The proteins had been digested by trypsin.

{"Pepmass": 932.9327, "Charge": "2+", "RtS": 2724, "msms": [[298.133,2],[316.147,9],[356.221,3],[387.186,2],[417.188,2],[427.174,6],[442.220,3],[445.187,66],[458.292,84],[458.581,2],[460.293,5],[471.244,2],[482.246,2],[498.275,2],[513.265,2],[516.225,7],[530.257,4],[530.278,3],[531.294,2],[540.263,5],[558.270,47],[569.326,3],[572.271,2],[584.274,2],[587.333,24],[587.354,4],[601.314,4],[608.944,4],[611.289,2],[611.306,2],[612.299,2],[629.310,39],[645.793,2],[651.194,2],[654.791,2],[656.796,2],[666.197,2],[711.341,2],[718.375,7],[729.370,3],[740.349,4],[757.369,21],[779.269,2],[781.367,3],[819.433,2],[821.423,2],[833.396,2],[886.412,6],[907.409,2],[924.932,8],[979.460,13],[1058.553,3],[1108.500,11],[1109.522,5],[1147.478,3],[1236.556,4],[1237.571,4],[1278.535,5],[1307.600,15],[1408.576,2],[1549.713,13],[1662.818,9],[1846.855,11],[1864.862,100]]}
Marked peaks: 458.292 -> y4+, 587.333 -> y5+ +E, 718.375 -> y6+ +M, 819.433 -> y7+ +T, 979.460 -> y8+ +C[+57.0215], 1108.500 -> y9+ +E, 1236.556 -> y10+ +Q, 1307.600 -> y11+ +A, 1549.713 -> y13+ +EI, 1662.818 -> y14+ +I, 316.147 -> b3+ +SDI, 445.187 -> b4+ +E, 558.270 -> b5+ +I, 629.310 -> b6+ +A, 757.369 -> b7+ +Q, 886.412 -> b8+ +E, 1147.478 -> b10+ +C[+57.0215]T, 1278.535 -> b11+ +M, 569.326 -> y5-H2O+, 645.793 -> y11-NH3++, 298.133 -> b3-H2O+, 427.174 -> b4-H2O+, 540.263 -> b5-H2O+, 611.306 -> b6-H2O+, 740.349 -> b7-NH3+, 530.278 -> a5+, 601.314 -> a6+, 729.370 -> a7+, 1864.862 -> precursor+, 471.244 -> DIEI internal
Potential peptides:
1) SDIEIAQEC[+57.0215]TMEPITK (almost certain, 99%)
Modifications: carbamidomethylation on C9 | Backbone bonds with an ion: 11 of 15 | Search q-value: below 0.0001 | Order not fixed by the main ion series: S1-D2, P13-K16